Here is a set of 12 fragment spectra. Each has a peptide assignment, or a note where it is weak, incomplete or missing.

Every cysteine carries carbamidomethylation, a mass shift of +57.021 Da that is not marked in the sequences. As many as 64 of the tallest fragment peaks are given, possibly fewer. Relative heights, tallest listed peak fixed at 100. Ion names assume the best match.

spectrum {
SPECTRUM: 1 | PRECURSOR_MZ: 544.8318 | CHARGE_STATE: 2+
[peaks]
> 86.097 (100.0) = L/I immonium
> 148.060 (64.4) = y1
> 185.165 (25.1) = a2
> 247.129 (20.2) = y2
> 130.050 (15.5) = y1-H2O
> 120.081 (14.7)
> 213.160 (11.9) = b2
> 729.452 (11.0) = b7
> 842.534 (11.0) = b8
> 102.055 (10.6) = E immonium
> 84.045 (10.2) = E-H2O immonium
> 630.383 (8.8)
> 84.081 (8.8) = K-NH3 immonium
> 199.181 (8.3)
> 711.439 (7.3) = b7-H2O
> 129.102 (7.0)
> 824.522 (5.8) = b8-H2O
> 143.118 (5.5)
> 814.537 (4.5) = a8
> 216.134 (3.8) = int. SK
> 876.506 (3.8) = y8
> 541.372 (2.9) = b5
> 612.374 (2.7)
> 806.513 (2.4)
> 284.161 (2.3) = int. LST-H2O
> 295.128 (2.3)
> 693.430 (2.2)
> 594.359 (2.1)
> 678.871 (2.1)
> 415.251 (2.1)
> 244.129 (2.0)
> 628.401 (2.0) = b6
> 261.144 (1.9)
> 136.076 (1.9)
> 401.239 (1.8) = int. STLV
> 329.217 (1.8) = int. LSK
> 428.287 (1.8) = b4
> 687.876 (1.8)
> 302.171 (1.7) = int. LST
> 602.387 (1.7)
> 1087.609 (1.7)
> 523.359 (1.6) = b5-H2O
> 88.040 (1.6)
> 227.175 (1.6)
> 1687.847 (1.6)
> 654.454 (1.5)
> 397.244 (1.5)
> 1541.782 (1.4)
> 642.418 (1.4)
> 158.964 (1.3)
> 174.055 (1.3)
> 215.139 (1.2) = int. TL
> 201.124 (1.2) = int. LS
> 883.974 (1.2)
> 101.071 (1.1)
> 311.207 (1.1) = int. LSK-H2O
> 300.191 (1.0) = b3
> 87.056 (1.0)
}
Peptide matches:
  VLSKLSTLVE | near certain
Precursor mass error: +0.2 ppm
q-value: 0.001
Protein: Serine/threonine-protein phosphatase 5 (PPP5C, P53041)
Position in protein: 219-228
Species: Homo sapiens
Observed mass: 1087.649 Da

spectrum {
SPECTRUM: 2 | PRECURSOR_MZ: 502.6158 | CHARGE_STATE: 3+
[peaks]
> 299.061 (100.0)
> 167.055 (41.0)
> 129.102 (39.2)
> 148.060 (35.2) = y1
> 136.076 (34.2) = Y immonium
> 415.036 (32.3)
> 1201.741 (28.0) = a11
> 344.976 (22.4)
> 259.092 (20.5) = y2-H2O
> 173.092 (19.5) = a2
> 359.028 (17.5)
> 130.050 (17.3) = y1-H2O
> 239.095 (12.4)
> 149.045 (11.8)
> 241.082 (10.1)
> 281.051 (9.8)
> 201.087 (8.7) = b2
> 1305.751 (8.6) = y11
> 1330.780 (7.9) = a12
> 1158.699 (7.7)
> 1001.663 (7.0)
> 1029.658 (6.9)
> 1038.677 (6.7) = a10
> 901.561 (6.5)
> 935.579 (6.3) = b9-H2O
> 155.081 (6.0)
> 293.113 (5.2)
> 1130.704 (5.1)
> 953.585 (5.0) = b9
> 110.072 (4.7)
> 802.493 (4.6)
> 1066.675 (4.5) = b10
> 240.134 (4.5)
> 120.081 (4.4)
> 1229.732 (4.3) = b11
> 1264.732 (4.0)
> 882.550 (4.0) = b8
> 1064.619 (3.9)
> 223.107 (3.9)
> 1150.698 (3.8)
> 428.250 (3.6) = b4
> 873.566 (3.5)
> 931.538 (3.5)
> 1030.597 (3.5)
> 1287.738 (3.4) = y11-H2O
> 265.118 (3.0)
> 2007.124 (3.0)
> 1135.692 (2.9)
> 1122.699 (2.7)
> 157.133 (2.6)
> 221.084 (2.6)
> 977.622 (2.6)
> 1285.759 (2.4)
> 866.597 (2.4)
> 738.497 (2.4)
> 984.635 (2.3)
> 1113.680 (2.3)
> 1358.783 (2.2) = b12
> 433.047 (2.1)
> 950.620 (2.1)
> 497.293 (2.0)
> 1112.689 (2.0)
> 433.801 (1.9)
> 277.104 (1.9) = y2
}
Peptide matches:
  AEKVARVKALYEE | near certain
Precursor mass error: +0.4 ppm
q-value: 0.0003
Protein: Farnesyl pyrophosphate synthase (FDPS, P14324)
Position in protein: 361-373
Species: Homo sapiens
Observed mass: 1504.826 Da

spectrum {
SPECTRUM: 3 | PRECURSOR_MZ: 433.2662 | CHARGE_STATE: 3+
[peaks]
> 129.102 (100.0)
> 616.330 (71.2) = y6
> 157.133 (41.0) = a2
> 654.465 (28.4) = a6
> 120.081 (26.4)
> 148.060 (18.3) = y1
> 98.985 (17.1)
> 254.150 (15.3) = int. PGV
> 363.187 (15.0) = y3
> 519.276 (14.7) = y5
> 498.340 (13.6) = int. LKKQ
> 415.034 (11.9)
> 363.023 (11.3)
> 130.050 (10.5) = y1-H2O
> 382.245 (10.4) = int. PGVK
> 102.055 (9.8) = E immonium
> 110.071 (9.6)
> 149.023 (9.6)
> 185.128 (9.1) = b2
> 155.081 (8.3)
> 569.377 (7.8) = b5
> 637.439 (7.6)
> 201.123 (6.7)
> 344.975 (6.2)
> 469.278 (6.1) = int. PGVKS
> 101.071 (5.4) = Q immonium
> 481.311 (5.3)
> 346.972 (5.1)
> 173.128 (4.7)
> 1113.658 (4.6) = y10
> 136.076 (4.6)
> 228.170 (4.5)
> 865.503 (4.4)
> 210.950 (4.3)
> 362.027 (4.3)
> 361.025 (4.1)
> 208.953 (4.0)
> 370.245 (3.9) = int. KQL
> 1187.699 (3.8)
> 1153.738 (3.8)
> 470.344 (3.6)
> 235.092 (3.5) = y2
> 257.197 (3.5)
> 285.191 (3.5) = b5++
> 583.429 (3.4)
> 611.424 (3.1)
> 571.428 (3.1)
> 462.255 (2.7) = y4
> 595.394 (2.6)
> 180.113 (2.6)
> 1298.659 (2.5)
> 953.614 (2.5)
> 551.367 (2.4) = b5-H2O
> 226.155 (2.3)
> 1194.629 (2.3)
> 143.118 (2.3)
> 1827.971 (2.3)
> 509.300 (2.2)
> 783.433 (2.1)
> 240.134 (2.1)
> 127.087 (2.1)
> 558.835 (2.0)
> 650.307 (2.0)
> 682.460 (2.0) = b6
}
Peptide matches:
  ALKKQLPGVKSE | near certain
Precursor mass error: +0.2 ppm
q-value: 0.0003
Protein: Poly [ADP-ribose] polymerase 1 (PARP1, P09874)
Position in protein: 194-205
Species: Homo sapiens
Observed mass: 1296.777 Da

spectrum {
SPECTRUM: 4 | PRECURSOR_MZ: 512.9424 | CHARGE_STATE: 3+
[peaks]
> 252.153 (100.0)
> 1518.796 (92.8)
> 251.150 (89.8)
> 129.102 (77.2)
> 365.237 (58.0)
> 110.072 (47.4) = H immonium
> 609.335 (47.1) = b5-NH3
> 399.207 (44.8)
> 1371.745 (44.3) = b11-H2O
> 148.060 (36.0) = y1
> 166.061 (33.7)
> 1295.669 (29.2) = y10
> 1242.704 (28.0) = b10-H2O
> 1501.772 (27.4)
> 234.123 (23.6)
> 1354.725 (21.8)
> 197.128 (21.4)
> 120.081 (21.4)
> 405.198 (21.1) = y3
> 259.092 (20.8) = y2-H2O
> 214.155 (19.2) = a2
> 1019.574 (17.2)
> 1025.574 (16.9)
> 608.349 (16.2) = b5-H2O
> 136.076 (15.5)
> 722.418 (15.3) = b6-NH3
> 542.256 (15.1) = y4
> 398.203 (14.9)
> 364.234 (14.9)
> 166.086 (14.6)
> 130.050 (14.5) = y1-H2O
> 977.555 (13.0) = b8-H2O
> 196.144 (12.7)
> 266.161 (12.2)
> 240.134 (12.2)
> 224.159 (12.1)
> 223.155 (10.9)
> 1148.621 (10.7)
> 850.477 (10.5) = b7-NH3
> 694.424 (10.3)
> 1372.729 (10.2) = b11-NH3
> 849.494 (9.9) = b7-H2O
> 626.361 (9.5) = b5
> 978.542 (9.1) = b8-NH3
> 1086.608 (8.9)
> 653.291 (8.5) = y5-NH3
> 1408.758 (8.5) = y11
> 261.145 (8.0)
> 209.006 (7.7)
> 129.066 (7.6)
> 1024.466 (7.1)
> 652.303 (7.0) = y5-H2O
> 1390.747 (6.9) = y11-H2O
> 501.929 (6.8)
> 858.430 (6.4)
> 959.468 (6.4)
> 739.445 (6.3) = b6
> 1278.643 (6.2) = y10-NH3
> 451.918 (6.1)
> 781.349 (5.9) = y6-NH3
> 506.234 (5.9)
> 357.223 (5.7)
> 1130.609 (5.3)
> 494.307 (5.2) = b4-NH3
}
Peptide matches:
  QILRDIQQHKEE | near certain
Precursor mass error: -0.2 ppm
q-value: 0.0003
Protein: Trifunctional purine biosynthetic protein adenosine-3 (GART, P22102)
Position in protein: 748-759
Species: Homo sapiens
Observed mass: 1535.805 Da

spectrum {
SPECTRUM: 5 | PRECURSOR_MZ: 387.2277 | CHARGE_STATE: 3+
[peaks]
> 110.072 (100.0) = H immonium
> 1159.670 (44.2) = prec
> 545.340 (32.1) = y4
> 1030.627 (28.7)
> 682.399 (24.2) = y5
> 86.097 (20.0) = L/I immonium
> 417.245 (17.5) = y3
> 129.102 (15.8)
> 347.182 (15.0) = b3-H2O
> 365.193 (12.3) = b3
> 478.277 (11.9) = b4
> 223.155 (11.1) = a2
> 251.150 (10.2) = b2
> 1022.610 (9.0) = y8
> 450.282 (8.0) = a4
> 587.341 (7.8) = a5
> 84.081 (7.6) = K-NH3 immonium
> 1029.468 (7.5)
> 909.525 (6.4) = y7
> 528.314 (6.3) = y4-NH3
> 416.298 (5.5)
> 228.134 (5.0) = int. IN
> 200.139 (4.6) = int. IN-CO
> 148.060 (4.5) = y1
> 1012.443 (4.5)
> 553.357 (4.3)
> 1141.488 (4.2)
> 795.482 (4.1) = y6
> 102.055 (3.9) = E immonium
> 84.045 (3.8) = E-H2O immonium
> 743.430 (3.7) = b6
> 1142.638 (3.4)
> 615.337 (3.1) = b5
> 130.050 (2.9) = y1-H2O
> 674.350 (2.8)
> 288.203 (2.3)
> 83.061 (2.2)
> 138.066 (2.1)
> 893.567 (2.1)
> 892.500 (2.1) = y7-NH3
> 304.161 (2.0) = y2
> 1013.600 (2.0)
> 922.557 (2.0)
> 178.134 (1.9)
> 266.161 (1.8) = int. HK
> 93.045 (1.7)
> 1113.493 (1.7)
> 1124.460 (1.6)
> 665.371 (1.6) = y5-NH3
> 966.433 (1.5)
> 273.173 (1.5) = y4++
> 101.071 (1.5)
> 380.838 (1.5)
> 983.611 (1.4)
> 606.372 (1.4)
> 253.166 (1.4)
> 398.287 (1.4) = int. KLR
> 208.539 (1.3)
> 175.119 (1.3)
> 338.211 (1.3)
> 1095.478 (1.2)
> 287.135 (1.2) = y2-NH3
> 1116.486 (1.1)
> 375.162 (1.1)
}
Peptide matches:
  HINIHKLRE | near certain
Precursor mass error: -0.8 ppm
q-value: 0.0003
Protein: Src substrate cortactin (CTTN, Q14247)
Position in protein: 52-60
Species: Homo sapiens
Observed mass: 1158.661 Da

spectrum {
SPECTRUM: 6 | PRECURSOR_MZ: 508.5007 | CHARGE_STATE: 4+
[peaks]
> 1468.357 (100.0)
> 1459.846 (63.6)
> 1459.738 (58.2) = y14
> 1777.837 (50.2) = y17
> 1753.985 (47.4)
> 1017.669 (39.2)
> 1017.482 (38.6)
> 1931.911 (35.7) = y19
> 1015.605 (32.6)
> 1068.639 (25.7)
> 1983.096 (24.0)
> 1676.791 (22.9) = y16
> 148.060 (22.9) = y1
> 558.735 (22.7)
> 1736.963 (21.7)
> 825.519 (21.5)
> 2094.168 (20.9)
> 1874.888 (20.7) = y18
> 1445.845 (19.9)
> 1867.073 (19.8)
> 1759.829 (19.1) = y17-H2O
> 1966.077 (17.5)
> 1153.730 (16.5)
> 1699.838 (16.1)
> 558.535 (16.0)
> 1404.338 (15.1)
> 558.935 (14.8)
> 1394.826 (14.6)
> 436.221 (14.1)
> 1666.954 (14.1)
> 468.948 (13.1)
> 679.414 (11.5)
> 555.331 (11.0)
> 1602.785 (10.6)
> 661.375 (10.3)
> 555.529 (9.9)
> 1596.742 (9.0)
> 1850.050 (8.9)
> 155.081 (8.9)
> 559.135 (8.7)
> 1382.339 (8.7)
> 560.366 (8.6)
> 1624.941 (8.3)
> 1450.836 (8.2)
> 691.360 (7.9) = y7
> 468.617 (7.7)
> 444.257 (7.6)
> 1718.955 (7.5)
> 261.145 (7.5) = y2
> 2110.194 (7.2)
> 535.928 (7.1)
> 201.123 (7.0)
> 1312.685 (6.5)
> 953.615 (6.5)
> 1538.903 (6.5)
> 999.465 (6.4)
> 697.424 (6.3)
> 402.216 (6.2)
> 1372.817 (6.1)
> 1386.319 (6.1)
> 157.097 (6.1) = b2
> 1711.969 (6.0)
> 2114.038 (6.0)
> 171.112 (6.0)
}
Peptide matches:
  VGPTGCPHRSGPHSAKGSLE | very likely
Precursor mass error: -0.7 ppm
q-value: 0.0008
Protein: Cystathionine beta-synthase (CBS, P35520)
Position in protein: 10-29
Species: Homo sapiens
Observed mass: 2029.974 Da

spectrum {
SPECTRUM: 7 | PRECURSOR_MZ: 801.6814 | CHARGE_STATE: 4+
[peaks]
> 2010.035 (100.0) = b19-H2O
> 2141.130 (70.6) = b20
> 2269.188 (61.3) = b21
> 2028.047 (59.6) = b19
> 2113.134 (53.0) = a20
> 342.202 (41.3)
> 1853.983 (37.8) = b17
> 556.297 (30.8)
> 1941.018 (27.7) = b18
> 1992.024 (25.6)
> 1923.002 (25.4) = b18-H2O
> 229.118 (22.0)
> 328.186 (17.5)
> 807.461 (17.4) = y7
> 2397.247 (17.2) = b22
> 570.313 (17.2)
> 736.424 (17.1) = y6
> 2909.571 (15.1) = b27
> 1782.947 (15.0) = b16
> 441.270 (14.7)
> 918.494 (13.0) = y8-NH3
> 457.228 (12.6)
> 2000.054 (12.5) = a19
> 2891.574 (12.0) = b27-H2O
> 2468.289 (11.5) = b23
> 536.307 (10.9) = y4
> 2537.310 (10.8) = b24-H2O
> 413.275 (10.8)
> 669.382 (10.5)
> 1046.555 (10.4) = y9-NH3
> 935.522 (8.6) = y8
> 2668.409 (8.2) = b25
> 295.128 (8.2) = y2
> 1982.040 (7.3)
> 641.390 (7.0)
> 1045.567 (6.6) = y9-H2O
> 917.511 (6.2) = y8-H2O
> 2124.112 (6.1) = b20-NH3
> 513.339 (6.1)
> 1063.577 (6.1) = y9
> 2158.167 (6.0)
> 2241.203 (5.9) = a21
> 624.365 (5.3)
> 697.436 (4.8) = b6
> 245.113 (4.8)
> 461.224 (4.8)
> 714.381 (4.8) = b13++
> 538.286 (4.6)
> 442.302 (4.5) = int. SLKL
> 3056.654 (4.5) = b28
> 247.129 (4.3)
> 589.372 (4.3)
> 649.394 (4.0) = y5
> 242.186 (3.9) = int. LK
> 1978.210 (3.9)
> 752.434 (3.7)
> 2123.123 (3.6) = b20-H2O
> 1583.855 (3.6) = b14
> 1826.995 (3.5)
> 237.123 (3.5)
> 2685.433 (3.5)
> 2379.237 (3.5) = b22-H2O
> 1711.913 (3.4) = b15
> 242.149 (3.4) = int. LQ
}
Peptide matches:
  LLARKDSETGENIRQAASSLQQASLKLFE | near certain
Precursor mass error: +0.6 ppm
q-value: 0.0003
Protein: Stress-70 protein, mitochondrial (HSPA9, P38646)
Position in protein: 621-649
Species: Homo sapiens
Observed mass: 3202.696 Da

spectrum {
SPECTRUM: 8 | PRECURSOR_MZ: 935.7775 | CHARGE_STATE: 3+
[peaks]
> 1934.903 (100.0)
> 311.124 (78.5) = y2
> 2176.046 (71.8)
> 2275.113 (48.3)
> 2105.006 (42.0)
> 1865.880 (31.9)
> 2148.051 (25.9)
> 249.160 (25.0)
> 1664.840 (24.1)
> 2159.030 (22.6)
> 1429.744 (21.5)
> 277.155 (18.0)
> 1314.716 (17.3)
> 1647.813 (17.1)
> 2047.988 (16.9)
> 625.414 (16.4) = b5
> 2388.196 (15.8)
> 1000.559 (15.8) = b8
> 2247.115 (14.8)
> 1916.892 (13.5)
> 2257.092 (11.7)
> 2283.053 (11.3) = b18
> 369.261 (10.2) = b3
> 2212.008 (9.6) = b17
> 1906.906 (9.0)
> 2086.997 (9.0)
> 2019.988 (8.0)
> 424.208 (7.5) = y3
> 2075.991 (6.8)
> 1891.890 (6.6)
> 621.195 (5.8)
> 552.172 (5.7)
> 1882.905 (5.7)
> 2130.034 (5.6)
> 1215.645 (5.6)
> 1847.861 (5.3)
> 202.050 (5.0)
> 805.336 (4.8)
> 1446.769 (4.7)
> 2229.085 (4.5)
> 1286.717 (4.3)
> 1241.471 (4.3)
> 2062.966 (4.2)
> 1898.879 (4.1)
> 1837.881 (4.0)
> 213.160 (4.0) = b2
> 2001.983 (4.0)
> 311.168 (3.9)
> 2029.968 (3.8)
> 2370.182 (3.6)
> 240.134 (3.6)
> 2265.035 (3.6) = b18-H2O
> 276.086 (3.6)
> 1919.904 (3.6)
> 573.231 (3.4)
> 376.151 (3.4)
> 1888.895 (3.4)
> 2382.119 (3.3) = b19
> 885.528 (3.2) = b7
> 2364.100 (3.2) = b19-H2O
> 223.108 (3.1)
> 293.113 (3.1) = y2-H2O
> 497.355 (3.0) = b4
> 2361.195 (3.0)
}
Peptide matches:
  VIRKQPYDNT(ph)VDWWCLGAVLYE | very likely
Precursor mass error: +2.6 ppm
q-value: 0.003
Protein: Serine/threonine-protein kinase Sgk3 (SGK3, Q96BR1)
Position in protein: 332-353
Species: Homo sapiens
Observed mass: 2804.311 Da

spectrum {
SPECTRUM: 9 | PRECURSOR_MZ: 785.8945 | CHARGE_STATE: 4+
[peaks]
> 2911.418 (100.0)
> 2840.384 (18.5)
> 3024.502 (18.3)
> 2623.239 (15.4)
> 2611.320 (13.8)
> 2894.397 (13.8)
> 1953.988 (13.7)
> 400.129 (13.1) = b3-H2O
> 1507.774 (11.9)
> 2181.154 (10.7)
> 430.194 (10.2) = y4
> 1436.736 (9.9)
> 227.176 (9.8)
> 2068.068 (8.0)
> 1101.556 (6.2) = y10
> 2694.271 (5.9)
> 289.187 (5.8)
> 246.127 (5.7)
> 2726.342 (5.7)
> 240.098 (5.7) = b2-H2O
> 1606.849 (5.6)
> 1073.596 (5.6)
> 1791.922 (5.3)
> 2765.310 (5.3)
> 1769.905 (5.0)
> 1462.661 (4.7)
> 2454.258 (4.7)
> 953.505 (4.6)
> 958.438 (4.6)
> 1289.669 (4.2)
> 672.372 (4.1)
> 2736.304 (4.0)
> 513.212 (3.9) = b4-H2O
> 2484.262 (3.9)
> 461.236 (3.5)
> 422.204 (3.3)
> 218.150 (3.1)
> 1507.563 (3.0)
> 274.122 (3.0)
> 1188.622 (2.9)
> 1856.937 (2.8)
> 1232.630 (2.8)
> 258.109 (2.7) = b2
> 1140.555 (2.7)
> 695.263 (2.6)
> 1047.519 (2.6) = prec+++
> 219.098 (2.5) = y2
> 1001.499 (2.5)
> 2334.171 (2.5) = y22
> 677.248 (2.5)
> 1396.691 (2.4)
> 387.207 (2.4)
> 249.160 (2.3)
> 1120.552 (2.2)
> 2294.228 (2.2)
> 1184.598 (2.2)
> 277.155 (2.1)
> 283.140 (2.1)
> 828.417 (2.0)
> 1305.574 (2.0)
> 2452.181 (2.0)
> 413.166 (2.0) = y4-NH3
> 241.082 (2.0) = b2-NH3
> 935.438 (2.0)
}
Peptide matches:
  EQCILYLGPRYGFGEAGKPKFGIEPNAE | toss-up
Observed mass: 3139.549 Da

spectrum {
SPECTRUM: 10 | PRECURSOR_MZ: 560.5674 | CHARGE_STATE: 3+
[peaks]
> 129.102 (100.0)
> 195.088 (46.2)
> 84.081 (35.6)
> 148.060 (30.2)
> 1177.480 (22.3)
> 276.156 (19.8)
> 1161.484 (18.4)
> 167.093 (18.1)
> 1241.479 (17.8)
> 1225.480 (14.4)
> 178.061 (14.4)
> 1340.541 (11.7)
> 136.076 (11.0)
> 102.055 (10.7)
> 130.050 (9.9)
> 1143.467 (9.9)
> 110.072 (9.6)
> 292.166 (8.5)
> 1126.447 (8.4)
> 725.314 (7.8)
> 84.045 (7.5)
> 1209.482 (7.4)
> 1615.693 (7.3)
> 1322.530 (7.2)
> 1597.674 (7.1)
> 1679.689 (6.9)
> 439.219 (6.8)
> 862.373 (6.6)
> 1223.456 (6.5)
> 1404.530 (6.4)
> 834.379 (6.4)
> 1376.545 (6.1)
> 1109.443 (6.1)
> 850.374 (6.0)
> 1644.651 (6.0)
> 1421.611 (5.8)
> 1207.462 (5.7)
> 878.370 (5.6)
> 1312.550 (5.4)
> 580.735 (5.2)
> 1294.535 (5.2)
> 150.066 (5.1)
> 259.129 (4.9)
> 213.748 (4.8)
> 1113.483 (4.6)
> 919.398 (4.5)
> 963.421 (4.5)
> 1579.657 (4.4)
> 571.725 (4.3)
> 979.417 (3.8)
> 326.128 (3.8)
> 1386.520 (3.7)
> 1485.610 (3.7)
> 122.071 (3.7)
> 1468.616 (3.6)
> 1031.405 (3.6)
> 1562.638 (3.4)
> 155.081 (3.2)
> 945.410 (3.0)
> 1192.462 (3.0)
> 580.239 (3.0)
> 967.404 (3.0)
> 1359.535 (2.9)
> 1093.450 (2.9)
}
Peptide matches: no reliable match
Observed mass: 1678.680 Da

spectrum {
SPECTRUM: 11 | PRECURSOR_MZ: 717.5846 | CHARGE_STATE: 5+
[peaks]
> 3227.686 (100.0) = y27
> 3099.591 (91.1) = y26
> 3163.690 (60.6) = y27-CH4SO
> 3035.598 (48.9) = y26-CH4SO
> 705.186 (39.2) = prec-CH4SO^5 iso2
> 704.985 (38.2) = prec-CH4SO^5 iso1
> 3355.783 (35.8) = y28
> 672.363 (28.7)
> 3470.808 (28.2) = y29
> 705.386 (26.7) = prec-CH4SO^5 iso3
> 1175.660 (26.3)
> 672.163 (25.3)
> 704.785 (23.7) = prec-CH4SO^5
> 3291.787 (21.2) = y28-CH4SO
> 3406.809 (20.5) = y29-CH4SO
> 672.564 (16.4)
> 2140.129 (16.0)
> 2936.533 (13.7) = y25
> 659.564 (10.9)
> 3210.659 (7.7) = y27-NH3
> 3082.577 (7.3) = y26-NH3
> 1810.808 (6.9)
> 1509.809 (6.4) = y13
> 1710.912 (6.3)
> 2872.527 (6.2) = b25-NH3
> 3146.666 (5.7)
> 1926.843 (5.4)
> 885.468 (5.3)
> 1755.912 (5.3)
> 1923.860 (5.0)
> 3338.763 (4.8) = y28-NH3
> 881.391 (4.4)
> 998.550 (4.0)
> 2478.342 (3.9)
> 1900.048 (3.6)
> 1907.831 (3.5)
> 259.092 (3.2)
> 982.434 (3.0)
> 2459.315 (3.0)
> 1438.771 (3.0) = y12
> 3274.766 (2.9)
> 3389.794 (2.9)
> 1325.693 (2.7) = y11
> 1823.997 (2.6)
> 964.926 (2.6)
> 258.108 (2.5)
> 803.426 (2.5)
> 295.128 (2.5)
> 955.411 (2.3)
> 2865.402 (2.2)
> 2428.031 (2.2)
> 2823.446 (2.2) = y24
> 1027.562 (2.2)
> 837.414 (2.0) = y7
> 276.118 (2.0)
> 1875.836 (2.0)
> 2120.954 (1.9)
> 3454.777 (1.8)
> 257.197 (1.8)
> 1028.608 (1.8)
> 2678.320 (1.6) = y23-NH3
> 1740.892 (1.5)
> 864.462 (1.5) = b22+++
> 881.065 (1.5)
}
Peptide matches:
  LDKKYIKGYYRRAASNM(ox)ALGKFRAALRDYE | very likely
Precursor mass error: -0.4 ppm
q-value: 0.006
Protein: Serine/threonine-protein phosphatase 5 (PPP5C, P53041)
Position in protein: 91-120
Species: Homo sapiens
Observed mass: 3582.887 Da

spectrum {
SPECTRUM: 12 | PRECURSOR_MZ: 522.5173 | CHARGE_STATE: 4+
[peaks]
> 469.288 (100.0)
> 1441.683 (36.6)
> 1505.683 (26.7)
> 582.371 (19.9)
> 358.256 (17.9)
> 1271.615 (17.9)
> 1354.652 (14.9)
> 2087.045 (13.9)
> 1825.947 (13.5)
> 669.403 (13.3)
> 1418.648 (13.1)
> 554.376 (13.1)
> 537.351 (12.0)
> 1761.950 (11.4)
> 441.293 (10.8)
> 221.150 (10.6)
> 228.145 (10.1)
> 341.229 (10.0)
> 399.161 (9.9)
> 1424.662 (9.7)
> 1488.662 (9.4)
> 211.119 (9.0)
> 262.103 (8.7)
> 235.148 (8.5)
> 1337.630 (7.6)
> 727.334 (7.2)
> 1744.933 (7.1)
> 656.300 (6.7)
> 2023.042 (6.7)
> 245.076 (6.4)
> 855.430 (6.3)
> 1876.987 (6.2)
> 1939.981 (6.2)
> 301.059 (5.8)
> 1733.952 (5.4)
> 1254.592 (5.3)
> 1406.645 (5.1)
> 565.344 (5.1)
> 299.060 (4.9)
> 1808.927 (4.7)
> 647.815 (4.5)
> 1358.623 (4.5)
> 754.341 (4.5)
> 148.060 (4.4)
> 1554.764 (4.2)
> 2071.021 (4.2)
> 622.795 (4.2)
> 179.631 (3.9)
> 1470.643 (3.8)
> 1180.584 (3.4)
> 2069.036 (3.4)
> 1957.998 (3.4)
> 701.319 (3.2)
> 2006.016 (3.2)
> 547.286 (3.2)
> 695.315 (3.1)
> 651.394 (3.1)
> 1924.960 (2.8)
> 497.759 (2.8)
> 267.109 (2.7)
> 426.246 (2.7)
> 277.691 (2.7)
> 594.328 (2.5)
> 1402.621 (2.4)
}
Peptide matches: no reliable match
Observed mass: 2086.040 Da

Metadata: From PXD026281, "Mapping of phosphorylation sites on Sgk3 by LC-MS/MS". The sample is from Homo sapiens. Digested with Glu-C. Measured on Q Exactive. The peak lists were processed by MaxQuant, which moves fragments of known charge to their 1+ m/z.